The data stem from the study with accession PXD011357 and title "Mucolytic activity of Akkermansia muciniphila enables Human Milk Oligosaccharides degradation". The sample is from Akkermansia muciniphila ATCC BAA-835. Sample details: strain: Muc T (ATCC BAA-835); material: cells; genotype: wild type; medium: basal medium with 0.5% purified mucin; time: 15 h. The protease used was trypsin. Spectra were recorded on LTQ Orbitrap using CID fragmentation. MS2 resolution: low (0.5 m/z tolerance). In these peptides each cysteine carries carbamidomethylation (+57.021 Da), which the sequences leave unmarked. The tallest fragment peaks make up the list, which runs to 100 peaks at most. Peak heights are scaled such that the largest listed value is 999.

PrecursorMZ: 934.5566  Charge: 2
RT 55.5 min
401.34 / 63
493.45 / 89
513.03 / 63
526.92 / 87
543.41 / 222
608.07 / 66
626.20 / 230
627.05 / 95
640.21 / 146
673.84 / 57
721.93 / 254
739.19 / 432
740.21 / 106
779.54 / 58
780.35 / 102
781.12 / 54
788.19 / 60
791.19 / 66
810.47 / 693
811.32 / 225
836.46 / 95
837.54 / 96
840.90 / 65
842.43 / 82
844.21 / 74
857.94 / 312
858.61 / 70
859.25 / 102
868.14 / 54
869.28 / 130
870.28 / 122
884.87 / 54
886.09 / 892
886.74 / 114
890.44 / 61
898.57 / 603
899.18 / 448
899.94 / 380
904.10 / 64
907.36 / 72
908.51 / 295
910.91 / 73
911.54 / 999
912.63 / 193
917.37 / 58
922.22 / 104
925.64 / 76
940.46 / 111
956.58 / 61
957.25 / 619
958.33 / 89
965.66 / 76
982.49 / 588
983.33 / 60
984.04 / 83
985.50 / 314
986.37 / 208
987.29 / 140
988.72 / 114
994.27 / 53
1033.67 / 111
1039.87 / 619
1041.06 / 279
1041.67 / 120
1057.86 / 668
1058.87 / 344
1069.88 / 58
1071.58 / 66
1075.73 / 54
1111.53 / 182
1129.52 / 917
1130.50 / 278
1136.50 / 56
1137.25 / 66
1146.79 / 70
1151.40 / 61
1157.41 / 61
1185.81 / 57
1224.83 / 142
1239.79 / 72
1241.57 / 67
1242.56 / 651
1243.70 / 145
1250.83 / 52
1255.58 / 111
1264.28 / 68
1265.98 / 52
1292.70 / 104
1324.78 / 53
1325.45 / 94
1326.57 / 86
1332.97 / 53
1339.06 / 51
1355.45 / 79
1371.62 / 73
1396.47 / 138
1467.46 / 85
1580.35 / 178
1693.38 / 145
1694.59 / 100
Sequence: VAVNEILFATPAVAAIIR
Est. probability: 99%
Molecular formula: C87H146N22O23; Mass error: +3.0 ppm; Share of listed intensity explained: 47%; Cleavages seen: 10 of 17; Organism: Akkermansia muciniphila; Order taken from the database: A2-E5, P11-V13, I16-R18
Annotation: 401.34 [y3], 543.41 [y5], 810.47 [y8], 911.54 [y9], 982.49 [y10], 1129.52 [y11], 1242.56 [y12], 884.87 [y17^2], 513.03 [b5], 626.20 [b6], 739.19 [b7], 886.09 [b8], 957.25 [b9], 1325.45 [b13], 1396.47 [b14], 1111.53 [y11-H2O], 608.07 [b6-H2O], 869.28 [b8-NH3], 940.46 [b9-NH3], 925.64 [precursor-H2O^2], 627.05 [b6 M+1], 740.21 [b7 M+1], 811.32 [y8 M+1], 912.63 [y9 M+1], 958.33 [b9 M+1], 983.33 [y10 M+1], 1130.50 [y11 M+1], 1243.70 [y12 M+1], 1326.57 [b13 M+1]